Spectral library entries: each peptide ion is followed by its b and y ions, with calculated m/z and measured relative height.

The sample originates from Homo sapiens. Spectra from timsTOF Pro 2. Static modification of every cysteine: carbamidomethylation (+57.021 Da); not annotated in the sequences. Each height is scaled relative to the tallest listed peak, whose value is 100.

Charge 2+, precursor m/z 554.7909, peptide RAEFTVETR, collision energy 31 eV
276.1666  100% "y(2)", 357.1881  33% "b(3)"
405.2092  29% "y(3)", 504.2565  52% "b(4)"
504.2776  19% "y(4)", 605.3042  38% "b(5)"
605.3253  31% "y(5)", 704.3726  27% "b(6)"
752.3937  49% "y(6)", 833.4152  79% "b(7)"
881.4363  37% "y(7)", 934.4629  27% "b(8)"
952.4734  34% "y(8)"

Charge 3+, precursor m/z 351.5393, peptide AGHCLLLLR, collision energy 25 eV
288.2030  100% "y(2)", 401.2871  80% "y(3)"
426.1554  84% "b(4)", 514.3712  80% "y(4)"
539.2395  54% "b(5)", 627.4552  91% "y(5)"
652.3235  42% "b(6)", 787.4858  20% "y(6)"

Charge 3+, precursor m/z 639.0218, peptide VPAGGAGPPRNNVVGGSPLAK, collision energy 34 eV
607.3198  52% "b(8)", 629.3617  92% "y(7)"
654.8727  96% "y(13)++", 704.3726  100% "b(9)"
731.9099  82% "y(15)++", 767.4285  47% "y(16)++"
824.4499  95% "y(18)++", 849.4577  8% "b(19)++"
1211.6855  47% "y(12)", 1308.7383  48% "y(13)"

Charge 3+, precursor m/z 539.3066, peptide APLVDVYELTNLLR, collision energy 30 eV
288.2030  38% "y(2)", 381.2496  49% "b(4)"
401.2871  43% "y(3)", 496.2766  41% "b(5)"
515.3300  18% "y(4)", 595.3450  73% "b(6)"
616.3777  100% "y(5)", 729.4617  15% "y(6)"
758.4083  43% "b(7)", 858.5043  24% "y(7)"
887.4509  55% "b(8)", 1021.5677  26% "y(8)"

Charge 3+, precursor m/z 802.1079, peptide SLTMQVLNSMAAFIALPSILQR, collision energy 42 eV
302.1711  29% "b(3)", 357.2189  39% "y(6)++"
561.2701  42% "b(5)", 616.3777  38% "y(5)"
660.3385  46% "b(6)", 713.4304  100% "y(6)"
826.5145  25% "y(7)", 887.4655  32% "b(8)"
897.5516  38% "y(8)", 974.4976  41% "b(9)"
1010.6357  29% "y(9)", 1157.7041  28% "y(10)"
1176.5752  25% "b(11)"

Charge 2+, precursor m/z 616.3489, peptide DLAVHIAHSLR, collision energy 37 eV
229.1183  28% "b(2)", 300.1554  84% "b(3)"
375.2350  18% "y(3)", 399.2238  25% "b(4)"
512.2939  27% "y(4)", 536.2827  45% "b(5)"
583.3311  55% "y(5)", 649.3668  49% "b(6)"
696.4152  100% "y(6)", 720.4039  38% "b(7)"
833.4741  77% "y(7)", 857.4628  34% "b(8)"
932.5425  42% "y(8)", 1003.5796  19% "y(9)"

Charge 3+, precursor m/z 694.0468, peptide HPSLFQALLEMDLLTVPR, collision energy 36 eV
371.2401  46% "y(3)", 391.2032  54% "b(7)++"
435.2350  31% "b(4)", 447.7452  61% "b(8)++"
472.2878  64% "y(4)", 504.2873  62% "b(9)++"
582.3035  57% "b(5)", 585.3719  34% "y(5)"
691.8423  48% "b(12)++", 698.4559  43% "y(6)"
710.3621  44% "b(6)", 781.3992  44% "b(7)"
813.4829  100% "y(7)", 894.4832  38% "b(8)"
944.5234  11% "y(8)", 1007.5673  20% "b(9)"
1073.5659  20% "y(9)", 1136.6099  45% "b(10)"
1186.6500  27% "y(10)"

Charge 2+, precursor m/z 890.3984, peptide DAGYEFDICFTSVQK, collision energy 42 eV
244.0928  29% "b(3)", 374.2398  18% "y(3)"
407.1561  100% "b(4)", 461.2718  28% "y(4)"
536.1987  27% "b(5)", 562.3195  24% "y(5)"
683.2672  31% "b(6)", 709.3879  53% "y(6)"
798.2941  47% "b(7)", 869.4186  81% "y(7)"
911.3781  9% "b(8)", 982.5026  20% "y(8)"
1071.4088  9% "b(9)", 1097.5295  31% "y(9)"
1218.4772  18% "b(10)", 1244.5980  56% "y(10)"
1319.5249  18% "b(11)", 1373.6406  19% "y(11)"
1536.7039  14% "y(12)", 1593.7253  16% "y(13)"

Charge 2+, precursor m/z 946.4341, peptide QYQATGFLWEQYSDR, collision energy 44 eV
292.1292  86% "b(2)", 377.1779  73% "y(3)"
420.1878  53% "b(3)", 491.2249  52% "b(4)"
540.2413  87% "y(4)", 592.2726  70% "b(5)"
649.2940  100% "b(6)", 668.2998  34% "y(5)"
796.3624  7% "b(7)", 797.3424  64% "y(6)"
909.4465  56% "b(8)", 983.4218  61% "y(7)"
1095.5258  10% "b(9)", 1096.5059  34% "y(8)"
1224.5684  19% "b(10)", 1243.5742  21% "y(9)"
1300.5957  75% "y(10)", 1352.6270  69% "b(11)"
1401.6433  63% "y(11)", 1600.7390  7% "y(13)"

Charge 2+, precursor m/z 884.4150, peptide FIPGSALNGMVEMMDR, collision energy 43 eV
261.1598  47% "b(2)", 421.1864  51% "y(3)"
552.2269  35% "y(4)", 573.3031  27% "b(6)"
681.2695  56% "y(5)", 686.3872  67% "b(7)"
780.3379  78% "y(6)", 800.4301  27% "b(8)"
911.3784  35% "y(7)", 968.3998  75% "y(8)"
988.4921  42% "b(10)", 1082.4427  100% "y(9)"
1195.5269  37% "y(10)", 1266.5640  61% "y(11)"
1353.5959  16% "y(12)", 1410.6174  27% "y(13)"
1507.6702  40% "y(14)"

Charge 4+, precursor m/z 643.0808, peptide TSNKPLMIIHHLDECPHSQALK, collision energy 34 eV
303.1299  18% "b(3)", 331.2340  19% "y(3)"
342.1954  29% "y(6)++", 390.7218  27% "y(7)++"
431.2249  47% "b(4)", 459.2926  23% "y(4)"
470.7371  33% "y(8)++", 528.2776  30% "b(5)"
535.2584  55% "y(9)++", 546.3246  21% "y(5)"
568.3182  31% "b(10)++", 592.7719  33% "y(10)++"
636.8477  50% "b(11)++", 641.3617  25% "b(6)"
649.3139  30% "y(11)++", 683.3835  44% "y(6)"
693.3897  56% "b(12)++", 717.8433  100% "y(12)++"
750.9032  25% "b(13)++", 772.4022  44% "b(7)"
780.4363  98% "y(7)", 786.3728  80% "y(13)++"
815.4245  28% "b(14)++", 842.9149  29% "y(14)++"
885.4863  42% "b(8)", 895.4398  29% "b(15)++"
899.4568  40% "y(15)++", 940.4669  13% "y(8)"
964.9771  51% "y(16)++", 998.5703  39% "b(9)"
1012.4957  13% "b(17)++", 1021.5192  32% "y(17)++"
1056.0117  25% "b(18)++", 1069.5095  26% "y(9)"
1070.0455  48% "y(18)++", 1120.0410  17% "b(19)++"
1135.6293  18% "b(10)", 1155.5596  21% "b(20)++"
1184.5365  14% "y(10)", 1297.6205  17% "y(11)"
1434.6794  12% "y(12)"